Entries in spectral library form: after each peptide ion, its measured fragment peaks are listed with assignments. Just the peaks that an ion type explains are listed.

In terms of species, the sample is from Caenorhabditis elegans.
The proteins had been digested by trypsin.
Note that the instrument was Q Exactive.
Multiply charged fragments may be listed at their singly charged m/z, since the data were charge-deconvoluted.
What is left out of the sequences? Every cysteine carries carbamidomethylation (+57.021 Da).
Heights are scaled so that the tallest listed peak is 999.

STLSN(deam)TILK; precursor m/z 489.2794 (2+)
147.1122[401] y1
161.0917[517] a2
171.0760[149] b2-H2O
189.0867[380] b2
201.1223[73] int. LS
260.1970[313] y2
284.1597[145] b3-H2O
286.1016[39] int. SN(deam)T-H2O
304.1136[126] int. SN(deam)T
373.2785[55] y3
417.1973[175] int. TLSN(deam)
474.3298[118] y4
480.2687[55] precursor-H2O++
589.3539[45] y5
676.3860[999] y6
771.4559[58] y7-H2O
789.4700[993] y7
How sure: confident, 99%

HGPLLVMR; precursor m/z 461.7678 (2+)
155.0813[27] int. GP
158.0919[48] y1-NH3
167.0926[222] a2
175.1190[147] y1
183.1485[37] int. PL-CO
195.0876[739] b2
211.1435[36] int. PL
268.1640[23] int. GPL
289.1318[21] y2-NH3
306.1586[23] y2
324.2292[43] int. PLL
364.7249[12] y6++
405.2261[55] b4
518.3113[157] b5
617.3810[16] b6
631.3970[65] y5
728.4484[862] y6
768.4440[26] y7-NH3
785.4700[999] y7
922.5266[714] precursor
How sure: confident, 99%